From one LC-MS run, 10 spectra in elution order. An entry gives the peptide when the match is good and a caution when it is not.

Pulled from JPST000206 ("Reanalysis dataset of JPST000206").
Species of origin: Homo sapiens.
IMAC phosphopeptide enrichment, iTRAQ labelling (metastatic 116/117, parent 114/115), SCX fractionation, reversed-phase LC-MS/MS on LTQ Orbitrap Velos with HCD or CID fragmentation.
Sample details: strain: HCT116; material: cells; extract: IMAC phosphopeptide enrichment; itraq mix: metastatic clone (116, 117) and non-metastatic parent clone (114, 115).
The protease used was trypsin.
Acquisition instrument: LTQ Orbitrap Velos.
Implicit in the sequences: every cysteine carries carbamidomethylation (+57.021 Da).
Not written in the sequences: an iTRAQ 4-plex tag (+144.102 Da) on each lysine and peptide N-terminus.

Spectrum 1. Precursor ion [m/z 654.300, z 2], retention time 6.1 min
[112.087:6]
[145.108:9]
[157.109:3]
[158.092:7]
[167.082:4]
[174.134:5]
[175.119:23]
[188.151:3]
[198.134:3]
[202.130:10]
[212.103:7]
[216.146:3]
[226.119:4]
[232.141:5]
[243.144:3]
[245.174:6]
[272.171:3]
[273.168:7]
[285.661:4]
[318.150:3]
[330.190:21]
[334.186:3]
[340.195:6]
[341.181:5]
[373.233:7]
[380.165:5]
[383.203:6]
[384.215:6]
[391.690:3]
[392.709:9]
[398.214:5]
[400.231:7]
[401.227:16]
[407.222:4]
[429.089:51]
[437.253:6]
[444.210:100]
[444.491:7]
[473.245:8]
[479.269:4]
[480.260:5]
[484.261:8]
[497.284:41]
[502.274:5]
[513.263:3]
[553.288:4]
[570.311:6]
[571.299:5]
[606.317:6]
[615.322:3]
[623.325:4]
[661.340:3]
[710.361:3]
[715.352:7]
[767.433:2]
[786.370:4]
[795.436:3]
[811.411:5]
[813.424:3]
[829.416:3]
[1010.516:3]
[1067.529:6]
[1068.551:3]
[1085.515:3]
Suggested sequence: no confident match

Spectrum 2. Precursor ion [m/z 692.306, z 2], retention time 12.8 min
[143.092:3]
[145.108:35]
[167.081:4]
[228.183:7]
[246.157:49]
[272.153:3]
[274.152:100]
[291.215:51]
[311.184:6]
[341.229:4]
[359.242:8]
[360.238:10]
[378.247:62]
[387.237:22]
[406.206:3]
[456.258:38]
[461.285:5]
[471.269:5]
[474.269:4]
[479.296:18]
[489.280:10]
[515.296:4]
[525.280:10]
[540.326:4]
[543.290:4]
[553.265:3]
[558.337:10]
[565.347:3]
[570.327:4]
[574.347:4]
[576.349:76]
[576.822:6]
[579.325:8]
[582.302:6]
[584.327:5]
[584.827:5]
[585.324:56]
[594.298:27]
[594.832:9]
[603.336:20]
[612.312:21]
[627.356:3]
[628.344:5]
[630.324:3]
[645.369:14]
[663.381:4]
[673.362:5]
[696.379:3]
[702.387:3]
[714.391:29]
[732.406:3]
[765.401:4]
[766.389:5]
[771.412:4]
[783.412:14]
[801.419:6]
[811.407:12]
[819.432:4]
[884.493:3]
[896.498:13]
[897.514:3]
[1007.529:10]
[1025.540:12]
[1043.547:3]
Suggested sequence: EIS[+79.9663]SS[+79.9663]PTSK - 0.55 / EISS[+79.9663]S[+79.9663]PTSK - 0.35
The doubt is over which residue is modified.
Fragment matches, taking the likeliest candidate:
145.108 → cleaved tag
246.157 → a1
274.152 → b1
291.215 → y1
359.242 → a2
360.238 → y2-H2O
378.247 → y2
387.237 → b2
456.258 → b3-H3PO4
461.285 → y3-H2O
479.296 → y3
543.290 → b4-H3PO4
558.337 → y4-H2O
576.349 → y4
645.369 → y5-H3PO4
732.406 → y6-H3PO4

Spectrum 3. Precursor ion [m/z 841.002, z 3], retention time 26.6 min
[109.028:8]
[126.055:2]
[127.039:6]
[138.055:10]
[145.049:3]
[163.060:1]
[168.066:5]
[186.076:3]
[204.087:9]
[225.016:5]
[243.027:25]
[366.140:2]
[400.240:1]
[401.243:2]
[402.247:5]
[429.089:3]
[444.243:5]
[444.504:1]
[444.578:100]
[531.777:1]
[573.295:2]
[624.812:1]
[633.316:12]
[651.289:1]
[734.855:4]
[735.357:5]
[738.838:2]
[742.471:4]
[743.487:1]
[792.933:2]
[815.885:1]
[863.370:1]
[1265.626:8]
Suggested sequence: no peptide assigned

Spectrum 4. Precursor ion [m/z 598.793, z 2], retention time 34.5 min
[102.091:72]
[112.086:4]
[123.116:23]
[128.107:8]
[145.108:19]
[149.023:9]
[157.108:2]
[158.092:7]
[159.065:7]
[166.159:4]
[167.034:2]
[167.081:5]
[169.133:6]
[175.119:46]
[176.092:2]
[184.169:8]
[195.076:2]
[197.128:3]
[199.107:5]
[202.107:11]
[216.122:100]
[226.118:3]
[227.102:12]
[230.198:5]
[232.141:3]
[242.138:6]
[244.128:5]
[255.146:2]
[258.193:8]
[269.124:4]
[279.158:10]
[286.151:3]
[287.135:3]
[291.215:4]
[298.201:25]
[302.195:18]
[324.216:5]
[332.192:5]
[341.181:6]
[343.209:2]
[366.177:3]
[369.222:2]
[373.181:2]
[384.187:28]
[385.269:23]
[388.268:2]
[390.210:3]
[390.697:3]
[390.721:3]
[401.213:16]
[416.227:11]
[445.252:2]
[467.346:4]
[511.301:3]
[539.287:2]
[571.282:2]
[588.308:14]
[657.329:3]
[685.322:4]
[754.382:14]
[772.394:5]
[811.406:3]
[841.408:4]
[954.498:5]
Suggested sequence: LSNT[+79.9663]DGLPR - 0.45 / LS[+79.9663]NTDGLPR - 0.45
The doubt is over which residue is modified.
Fragment matches, taking the likeliest candidate:
112.086 → immonium R-NH3
145.108 → cleaved tag
157.108 → y1-H2O
158.092 → y1-NH3
175.119 → y1
230.198 → a1
255.146 → y2-NH3
258.193 → b1
279.158 → y5 2+
385.269 → y3
539.287 → y5-H2O
657.329 → b5-H3PO4
754.382 → y7-H3PO4
841.408 → y8-H3PO4

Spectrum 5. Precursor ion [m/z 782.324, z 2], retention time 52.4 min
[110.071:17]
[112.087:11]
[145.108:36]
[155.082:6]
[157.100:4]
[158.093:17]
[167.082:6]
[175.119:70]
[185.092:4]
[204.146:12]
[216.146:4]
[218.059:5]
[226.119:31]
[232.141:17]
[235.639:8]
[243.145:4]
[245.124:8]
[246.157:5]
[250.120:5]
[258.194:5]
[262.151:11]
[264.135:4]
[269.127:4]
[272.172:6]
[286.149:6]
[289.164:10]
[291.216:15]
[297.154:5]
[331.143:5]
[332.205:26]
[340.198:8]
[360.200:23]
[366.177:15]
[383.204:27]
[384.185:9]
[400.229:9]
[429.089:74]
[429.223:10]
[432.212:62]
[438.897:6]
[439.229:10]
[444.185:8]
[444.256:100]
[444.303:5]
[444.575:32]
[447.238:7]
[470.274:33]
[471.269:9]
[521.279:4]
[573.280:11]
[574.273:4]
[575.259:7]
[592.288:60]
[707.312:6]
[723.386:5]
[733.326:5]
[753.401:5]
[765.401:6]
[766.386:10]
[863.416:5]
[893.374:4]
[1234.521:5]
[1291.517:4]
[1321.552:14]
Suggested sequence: SGASGS[+79.9663]WDCGLSR - 0.75 / SGAS[+79.9663]GSWDCGLSR - 0.20
The doubt is over which residue is modified.
Fragment matches, taking the likeliest candidate:
112.087 → immonium R-NH3
145.108 → cleaved tag
158.093 → y1-NH3
175.119 → y1
204.146 → a1
232.141 → b1
245.124 → y2-NH3
262.151 → y2
289.164 → b2
331.143 → internal CGL
332.205 → a3
360.200 → b3
429.223 → b4-H2O
447.238 → b4
573.280 → b6-H3PO4
574.273 → y5-H2O
575.259 → y5-NH3
592.288 → y5
707.312 → y6
733.326 → parent-H3PO4 2+
1234.521 → y12-H3PO4

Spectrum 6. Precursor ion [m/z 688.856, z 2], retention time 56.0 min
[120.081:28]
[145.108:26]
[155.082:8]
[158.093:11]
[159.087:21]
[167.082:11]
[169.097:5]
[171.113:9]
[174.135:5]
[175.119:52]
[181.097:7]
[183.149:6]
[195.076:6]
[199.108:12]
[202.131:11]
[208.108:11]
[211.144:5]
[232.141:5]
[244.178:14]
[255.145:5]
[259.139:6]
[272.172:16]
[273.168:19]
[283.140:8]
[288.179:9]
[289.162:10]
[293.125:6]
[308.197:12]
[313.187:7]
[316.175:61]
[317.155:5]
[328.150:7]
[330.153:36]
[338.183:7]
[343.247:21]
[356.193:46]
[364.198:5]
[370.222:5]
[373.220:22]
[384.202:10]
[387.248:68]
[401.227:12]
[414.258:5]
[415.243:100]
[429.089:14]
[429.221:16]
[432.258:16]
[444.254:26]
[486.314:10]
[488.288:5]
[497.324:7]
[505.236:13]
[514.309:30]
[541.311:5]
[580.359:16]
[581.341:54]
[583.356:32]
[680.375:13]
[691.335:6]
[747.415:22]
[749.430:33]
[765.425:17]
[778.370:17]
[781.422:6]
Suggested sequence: GGQQPLEFSGGR - 0.65
Fragment matches:
120.081 → immonium F
145.108 → cleaved tag
158.093 → y1-NH3
174.135 → a1
175.119 → y1
202.131 → b1
232.141 → y2
289.162 → y3
505.236 → y5-H2O

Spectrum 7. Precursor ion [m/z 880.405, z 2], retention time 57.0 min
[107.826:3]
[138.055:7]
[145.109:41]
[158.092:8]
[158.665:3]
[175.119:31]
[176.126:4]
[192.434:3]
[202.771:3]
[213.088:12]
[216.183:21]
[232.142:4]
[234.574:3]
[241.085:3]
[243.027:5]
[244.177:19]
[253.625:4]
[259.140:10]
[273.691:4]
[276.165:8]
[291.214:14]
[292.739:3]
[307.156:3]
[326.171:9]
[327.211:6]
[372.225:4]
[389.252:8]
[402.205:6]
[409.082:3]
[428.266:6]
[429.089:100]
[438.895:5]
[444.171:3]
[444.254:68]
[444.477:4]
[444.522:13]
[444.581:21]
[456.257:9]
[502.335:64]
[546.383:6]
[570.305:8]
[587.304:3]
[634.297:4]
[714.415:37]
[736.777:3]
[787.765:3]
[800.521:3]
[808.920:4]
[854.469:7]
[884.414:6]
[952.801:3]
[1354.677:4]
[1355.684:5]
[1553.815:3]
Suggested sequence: VM[+15.9949]ENSSGT[+79.9663]PDILTR - 0.75 / VM[+15.9949]ENS[+79.9663]SGTPDILTR - 0.10 / VM[+15.9949]ENSS[+79.9663]GTPDILTR - 0.10
The doubt is over which residue is modified.
Fragment matches, taking the likeliest candidate:
145.109 → cleaved tag
158.092 → y1-NH3
175.119 → y1
176.126 → y1 iso1
216.183 → a1
244.177 → b1
259.140 → y2-NH3
276.165 → y2
326.171 → internal PDI
327.211 → b2-CH4SO
372.225 → y3-NH3
389.252 → y3
456.257 → b3-CH4SO
502.335 → y4
570.305 → b4-CH4SO
634.297 → b4
714.415 → y6
854.469 → y8-H3PO4

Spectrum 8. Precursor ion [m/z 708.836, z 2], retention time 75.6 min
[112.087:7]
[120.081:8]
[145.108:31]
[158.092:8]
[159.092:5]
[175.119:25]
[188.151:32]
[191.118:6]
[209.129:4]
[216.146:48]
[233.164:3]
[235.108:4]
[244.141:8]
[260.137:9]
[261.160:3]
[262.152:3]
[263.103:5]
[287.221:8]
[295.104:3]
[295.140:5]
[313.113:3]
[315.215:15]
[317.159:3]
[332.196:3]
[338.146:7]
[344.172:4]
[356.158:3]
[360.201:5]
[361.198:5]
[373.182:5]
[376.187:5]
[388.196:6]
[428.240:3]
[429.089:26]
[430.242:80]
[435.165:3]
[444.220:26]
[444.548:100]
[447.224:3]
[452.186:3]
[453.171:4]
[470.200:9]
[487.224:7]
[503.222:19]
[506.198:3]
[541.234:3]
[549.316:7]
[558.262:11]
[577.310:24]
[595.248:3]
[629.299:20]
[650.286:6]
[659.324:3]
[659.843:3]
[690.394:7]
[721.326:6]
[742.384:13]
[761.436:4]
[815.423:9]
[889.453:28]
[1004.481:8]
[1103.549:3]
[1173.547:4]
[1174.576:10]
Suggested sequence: AVDFLAANES[+79.9663]R - 0.99
Modified residues: phosphorylation on S10
Formula: C55[13C]3H94N16[15N]O22P
Backbone bonds with an ion: 7 of 10
Order not fixed by the main ion series: A7-S10
Fragment matches:
112.087 → immonium R-NH3
120.081 → immonium F
145.108 → cleaved tag
158.092 → y1-NH3
175.119 → y1
188.151 → a1
216.146 → b1
233.164 → internal FL-CO
235.108 → internal DF-CO
244.141 → y2-H3PO4
261.160 → internal FL
263.103 → internal DF
287.221 → a2
315.215 → b2
332.196 → internal FLA
373.182 → y3-H3PO4
376.187 → internal DFL
430.242 → b3
447.224 → internal DFLA
487.224 → y4-H3PO4
549.316 → a4
558.262 → y5-H3PO4
577.310 → b4
629.299 → y6-H3PO4
659.843 → parent-H3PO4 2+
690.394 → b5
742.384 → y7-H3PO4
761.436 → b6
889.453 → y8-H3PO4
1004.481 → y9-H3PO4
1103.549 → y10-H3PO4

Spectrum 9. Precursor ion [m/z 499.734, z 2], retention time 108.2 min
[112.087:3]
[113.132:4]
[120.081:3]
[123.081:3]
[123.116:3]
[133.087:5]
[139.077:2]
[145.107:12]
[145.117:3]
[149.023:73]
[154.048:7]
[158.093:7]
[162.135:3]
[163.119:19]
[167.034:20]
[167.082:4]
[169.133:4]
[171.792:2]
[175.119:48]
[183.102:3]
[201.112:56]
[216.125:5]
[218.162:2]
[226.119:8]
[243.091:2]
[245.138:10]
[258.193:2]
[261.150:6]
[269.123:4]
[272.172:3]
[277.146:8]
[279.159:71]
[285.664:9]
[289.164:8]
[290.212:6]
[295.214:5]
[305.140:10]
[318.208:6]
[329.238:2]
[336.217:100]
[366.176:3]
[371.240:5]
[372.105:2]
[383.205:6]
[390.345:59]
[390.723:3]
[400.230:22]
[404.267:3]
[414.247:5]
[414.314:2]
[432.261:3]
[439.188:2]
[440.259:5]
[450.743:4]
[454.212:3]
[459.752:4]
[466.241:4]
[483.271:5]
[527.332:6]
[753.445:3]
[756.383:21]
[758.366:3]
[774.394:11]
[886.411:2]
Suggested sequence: no confident match

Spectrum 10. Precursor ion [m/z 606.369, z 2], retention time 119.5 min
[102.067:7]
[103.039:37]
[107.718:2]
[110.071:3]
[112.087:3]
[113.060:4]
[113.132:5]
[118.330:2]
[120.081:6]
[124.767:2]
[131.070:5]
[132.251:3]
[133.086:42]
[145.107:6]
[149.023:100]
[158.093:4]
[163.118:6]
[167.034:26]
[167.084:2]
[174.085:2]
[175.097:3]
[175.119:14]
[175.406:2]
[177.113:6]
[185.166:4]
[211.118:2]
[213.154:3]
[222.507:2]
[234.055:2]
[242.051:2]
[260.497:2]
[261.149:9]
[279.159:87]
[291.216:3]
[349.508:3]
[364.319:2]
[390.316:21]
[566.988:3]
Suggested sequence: unidentified